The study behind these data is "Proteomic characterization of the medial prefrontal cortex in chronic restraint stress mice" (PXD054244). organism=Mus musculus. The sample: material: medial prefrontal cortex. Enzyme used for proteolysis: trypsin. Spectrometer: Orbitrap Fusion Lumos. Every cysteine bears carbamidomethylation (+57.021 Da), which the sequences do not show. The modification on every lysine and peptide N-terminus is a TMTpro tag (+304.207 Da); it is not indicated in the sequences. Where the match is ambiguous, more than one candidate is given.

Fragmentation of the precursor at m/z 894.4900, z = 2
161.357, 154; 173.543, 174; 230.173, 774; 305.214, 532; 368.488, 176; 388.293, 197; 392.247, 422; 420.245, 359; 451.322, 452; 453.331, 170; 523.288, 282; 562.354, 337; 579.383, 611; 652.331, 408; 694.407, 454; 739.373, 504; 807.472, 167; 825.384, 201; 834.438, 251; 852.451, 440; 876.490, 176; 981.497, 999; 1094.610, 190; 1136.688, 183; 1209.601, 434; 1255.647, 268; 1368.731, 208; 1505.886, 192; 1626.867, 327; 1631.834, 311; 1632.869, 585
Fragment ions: y1 +K at 451.322, y2 +Q at 579.383, y3 +D at 694.407, b1 +S at 392.247, b2 +M at 523.288, b3 +E at 652.331, b4 +S at 739.373, b5 +I at 852.451, b6 +E at 981.497, b8 +ID at 1209.601, y2-NH3 at 562.354, b5-H2O at 834.438, intact tag at 305.214
Sequences that fit:
  SMESIEIDQK	99%
Mods: only the fixed ones; Chemical formula: C64[13C]14H132N14[15N]4O26S; Calculated monoisotopic mass: 1786.9632 Da; Precursor error: +1.3 ppm; Explained intensity: 56%; Bonds covered: 9 of 9; Source protein: Dual specificity mitogen-activated protein kinase kinase 7 (Map2k7, Q8CE90); Order not fixed by the main ion series: none